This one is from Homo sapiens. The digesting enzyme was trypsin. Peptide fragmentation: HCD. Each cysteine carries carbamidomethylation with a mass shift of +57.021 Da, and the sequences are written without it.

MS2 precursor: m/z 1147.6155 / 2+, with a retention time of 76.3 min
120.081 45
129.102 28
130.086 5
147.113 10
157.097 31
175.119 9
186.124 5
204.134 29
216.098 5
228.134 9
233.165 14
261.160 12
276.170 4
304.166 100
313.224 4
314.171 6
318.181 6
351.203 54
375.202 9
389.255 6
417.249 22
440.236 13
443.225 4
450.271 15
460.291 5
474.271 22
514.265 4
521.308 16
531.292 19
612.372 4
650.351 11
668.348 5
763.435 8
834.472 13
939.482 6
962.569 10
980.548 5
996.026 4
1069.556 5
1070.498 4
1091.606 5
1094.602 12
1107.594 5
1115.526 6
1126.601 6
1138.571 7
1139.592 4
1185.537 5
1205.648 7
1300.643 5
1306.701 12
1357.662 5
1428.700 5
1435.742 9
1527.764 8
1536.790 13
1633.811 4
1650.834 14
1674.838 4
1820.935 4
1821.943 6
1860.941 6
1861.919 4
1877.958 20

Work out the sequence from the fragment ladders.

In neutral form, the 2+ precursor at m/z 1147.6155 has a mass of 2293.216 Da.

Reading from the C-terminal end, the y series starts at water plus a proton (19.018):
y1 147.113: +128.095 = K
y2 204.134: +57.021 = G
y3 351.203: +147.069 = F
y4 450.271: +99.068 = V
y5 521.308: +71.037 = A
y6 650.351: +129.043 = E
y7 763.435: +113.084 = L/I
y8 834.472: +71.037 = A
y9 962.569: +128.097 = K
y10 1091.606: +129.037 = E
y11 1205.648: +114.042 = N
y12 1306.701: +101.053 = T
y13 1435.742: +129.041 = E
y14 1536.790: +101.048 = T
y15 1650.834: +114.044 = N
y17 1820.935: +170.101 = a gap (could be A + V, or G + L/I, in either order)
y18 1877.958: +57.023 = G
Delta (MH+ - last y): 416.27 = residues left unassigned

Reading from the N-terminal end, the b series starts at a proton (1.007):
b? 157.097: +156.090 = a gap (could be R, or G + V, in either order)
b? 304.166: +147.069 = F
b? 417.249: +113.083 = L/I
b? 474.271: +57.022 = G
b? 531.292: +57.021 = G

Given the precursor mass, the b ion at 531.292 and the y ion at 1650.834 break bonds that are 113.11 apart: L/I

Putting the steps together: <156.090>FLGGLNTETNEKALEAVFGK. This is not a full sequence. L stands for leucine or isoleucine, which have the same mass.

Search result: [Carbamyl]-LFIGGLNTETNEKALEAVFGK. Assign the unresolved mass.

156.090 = [Carbamyl]-L (calculated 156.090)
Total: 2293.195 Da calculated, 2293.216 Da from the precursor.

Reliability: 90%
Annotated peaks:
- y(1) +K, 147.113
- y(2) +G, 204.134
- y(3) +F, 351.203
- y(4) +V, 450.271
- y(5) +A, 521.308
- y(6) +E, 650.351
- y(7) +L, 763.435
- y(8) +A, 834.472
- y(9) +K, 962.569
- y(10) +E, 1091.606
- y(11) +N, 1205.648
- y(12) +T, 1306.701
- y(13) +E, 1435.742
- y(14) +T, 1536.790
- y(15) +N, 1650.834
- y(17) +GL, 1820.935
- y(18) +G, 1877.958
- y(18) 2+, 939.482
- y(19) 2+ +I, 996.026
- y(20) 2+ +F, 1069.556
- b(1) +[Carbamyl]-L, 157.097
- b(2) +F, 304.166
- b(3) +I, 417.249
- b(4) +G, 474.271
- b(5) +G, 531.292
- y(1)-NH3, 130.086
- y(2)-H2O, 186.124
- y(15)-NH3, 1633.811
- y(18)-NH3, 1860.941
- a(1), 129.102
- a(2), 276.170
- a(3), 389.255
- internal-NT, 216.098
- internal-LN, 228.134
- internal-FI-CO, 233.165
- internal-FI, 261.160
- internal-KAL, 313.224
- internal-ALE, 314.171
- internal-FIG, 318.181
- internal-FIGG, 375.202
- internal-NEKA, 443.225
- imm(F), 120.081
- y(17) M+1, 1821.943